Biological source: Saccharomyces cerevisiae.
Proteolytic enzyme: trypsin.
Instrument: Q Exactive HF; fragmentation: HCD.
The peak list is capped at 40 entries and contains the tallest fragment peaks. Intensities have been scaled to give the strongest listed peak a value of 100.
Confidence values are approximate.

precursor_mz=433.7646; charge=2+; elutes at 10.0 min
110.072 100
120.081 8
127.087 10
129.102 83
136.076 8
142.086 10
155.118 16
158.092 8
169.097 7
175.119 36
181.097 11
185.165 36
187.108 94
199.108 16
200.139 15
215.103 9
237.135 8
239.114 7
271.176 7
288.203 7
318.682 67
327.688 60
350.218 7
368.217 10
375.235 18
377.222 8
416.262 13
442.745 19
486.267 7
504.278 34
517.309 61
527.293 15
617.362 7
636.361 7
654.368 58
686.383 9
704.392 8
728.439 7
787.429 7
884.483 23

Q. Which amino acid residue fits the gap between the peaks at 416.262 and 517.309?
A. The match is threonine (T): gap 101.047, residue mass 101.048.

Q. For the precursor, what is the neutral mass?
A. The calculation (m/z − 1.00728) × 2 returns 865.515 Da.

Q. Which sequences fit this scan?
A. LVHTQIR
Match confidence: almost certain, 99%
Lower-ranked matches: none in contention

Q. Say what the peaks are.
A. 110.072 is immonium H | 158.092 is y1-17 | 175.119 is y1 | 185.165 is a2 | 237.135 is internal VH | 239.114 is internal HT | 271.176 is y2-17 | 288.203 is y2 | 318.682 is y5-18^2+ | 327.688 is y5^2+ | 350.218 is b3 | 368.217 is y6-18^2+ | 377.222 is y6^2+ | 416.262 is y3 | 517.309 is y4 | 636.361 is y5-18 | 654.368 is y5

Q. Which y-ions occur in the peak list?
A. y1, y2, y3, y4, y5 and y6.

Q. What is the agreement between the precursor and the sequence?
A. The calculated m/z comes out at 433.7640, for an error of +1.5 ppm.